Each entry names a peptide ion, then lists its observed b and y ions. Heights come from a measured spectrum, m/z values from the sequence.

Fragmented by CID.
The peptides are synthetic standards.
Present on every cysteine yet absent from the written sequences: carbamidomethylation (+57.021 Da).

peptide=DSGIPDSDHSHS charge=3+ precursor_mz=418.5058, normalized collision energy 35
203.07 6 b2
234.10 1 y4^2
243.11 1 y2
260.09 2 b3
291.62 1 y5^2
330.14 1 y3
335.13 2 y6^2
373.17 9 b4
392.65 1 y7^2
441.17 100 y8^2
462.69 1 b9^2
467.20 1 y4
470.22 1 b5
497.71 4 y9^2
506.20 1 b10^2
526.23 30 y10^2
569.74 1 y11^2
574.73 1 b11^2
582.23 1 y5
585.25 1 b6
669.26 1 y6
672.28 1 b7
784.29 1 y7
787.31 1 b8
881.34 1 y8

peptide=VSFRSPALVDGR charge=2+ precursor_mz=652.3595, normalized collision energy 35
187.11 1 b2
232.14 46 y2
334.18 1 b3
347.17 2 y3
364.21 1 y7^2
373.20 1 b7^2
407.72 1 y8^2
446.24 2 y4
479.28 1 b9^2
485.78 1 y9^2
490.28 8 b4
536.79 1 b10^2
559.31 5 y10^2
559.32 5 y5
565.30 1 b11^2
577.31 4 b5
602.83 1 y11^2
630.36 3 y6
674.36 1 b6
727.41 12 y7
745.40 3 b7
814.44 15 y8
858.48 6 b8
957.55 6 b9
970.54 1 y9
1072.58 100 b10
1117.61 1 y10
1129.60 3 b11
1204.64 1 y11

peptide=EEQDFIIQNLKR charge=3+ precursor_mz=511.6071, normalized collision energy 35
152.11 1 y2^2
175.12 1 y1
208.65 1 y3^2
259.09 1 b2
265.67 5 y4^2
303.21 1 y2
329.70 19 y5^2
386.25 100 y6^2
416.30 1 y3
502.18 1 b4
516.32 8 y8^2
530.34 2 y4
573.84 45 y9^2
637.86 29 y10^2
649.25 1 b5
658.40 2 y5
702.39 1 y11^2
762.33 1 b6
771.48 2 y6
875.41 1 b7
884.57 1 y7
1031.64 1 y8
1230.60 1 b10

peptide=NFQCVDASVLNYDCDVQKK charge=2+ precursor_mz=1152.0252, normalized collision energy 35
390.18 17 b3
403.27 7 y3
502.33 19 y4
550.21 14 b4
585.27 1 y9^2
617.36 8 y5
649.28 13 b5
691.34 3 y11^2
764.30 22 b6
770.38 3 y13^2
777.39 69 y6
835.34 10 b7
877.42 8 y15^2
892.42 40 y7
922.37 17 b8
957.44 24 y16^2
1021.44 36 b9
1021.47 36 y17^2
1055.48 43 y8
1078.97 4 b18^2
1095.00 15 y18^2
1134.52 100 b10
1169.53 63 y9
1248.57 8 b11
1282.61 83 y10
1381.68 33 y11
1411.63 19 b12
1468.71 58 y12
1526.66 23 b13
1539.75 98 y13
1654.77 48 y14
1686.69 2 b14
1753.84 15 y15
1801.72 6 b15
1900.78 2 b16
1913.87 9 y16

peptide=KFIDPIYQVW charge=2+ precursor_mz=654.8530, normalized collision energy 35
205.10 25 y1
276.17 2 b2
301.17 1 b5^2
304.17 27 y2
357.71 1 b6^2
389.25 13 b3
432.22 12 y3
439.24 2 b7^2
503.27 9 b8^2
504.28 28 b4
552.81 100 b9^2
595.29 21 y4
601.33 3 b5
708.37 1 y5
714.42 28 b6
805.42 18 y6
877.48 24 b7
920.45 13 y7
1005.54 52 b8
1033.54 1 y8
1104.61 94 b9

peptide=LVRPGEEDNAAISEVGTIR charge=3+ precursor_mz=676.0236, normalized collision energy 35
213.16 1 b2
223.64 1 y4^2
233.66 1 b4^2
262.17 1 b5^2
273.17 2 y5^2
288.20 4 y2
326.69 1 b6^2
369.26 4 b3
381.21 2 y7^2
389.25 10 y3
391.21 2 b7^2
437.75 5 y8^2
446.27 40 y4
466.31 1 b4
473.27 4 y9^2
505.75 4 b9^2
508.79 1 y10^2
541.27 25 b10^2
545.34 32 y5
565.81 1 y11^2
576.79 54 b11^2
623.33 3 y12^2
633.33 100 b12^2
652.38 3 b6
741.37 42 b14^2
752.37 1 y14^2
761.42 65 y7
790.90 70 b15^2
819.41 25 b16^2
829.41 6 y16^2
869.93 11 b17^2
874.50 32 y8
896.45 2 b8
907.46 2 y17^2
926.48 8 b18^2
945.54 11 y9
956.99 1 y18^2
1010.49 1 b9
1016.57 1 y10
1081.53 4 b10
1152.56 8 b11
1265.65 1 b12
1352.68 1 b13
1481.72 1 b14
1560.75 1 y15

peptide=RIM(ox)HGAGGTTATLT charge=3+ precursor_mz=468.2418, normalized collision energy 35
209.12 1 b3^2
233.15 2 y2
270.19 1 b2
277.65 1 b4^2
334.20 1 y3
341.68 14 b6^2
417.23 1 b3
449.22 2 b9^2
499.75 3 b10^2
506.28 1 y5
535.26 14 b11^2
554.29 7 b4
585.79 52 b12^2
607.33 1 y6
611.31 1 b5
623.81 1 y13^2
642.33 100 b13^2
664.35 1 y7
682.35 1 b6
721.37 1 y8
739.37 1 b7
792.41 1 y9
796.39 1 b8
849.43 1 y10
897.44 1 b9
998.48 1 b10
1069.52 1 b11
1170.57 1 b12

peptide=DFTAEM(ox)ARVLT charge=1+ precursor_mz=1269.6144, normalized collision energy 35
435.19 1 b4
488.32 1 y4
559.36 3 y5
564.23 1 b5
706.39 9 y6
711.27 1 b6
782.30 1 b7
835.43 1 y7
906.47 1 y8
938.40 7 b8
1007.52 3 y9
1037.47 6 b9
1150.56 24 b10
1154.59 100 y10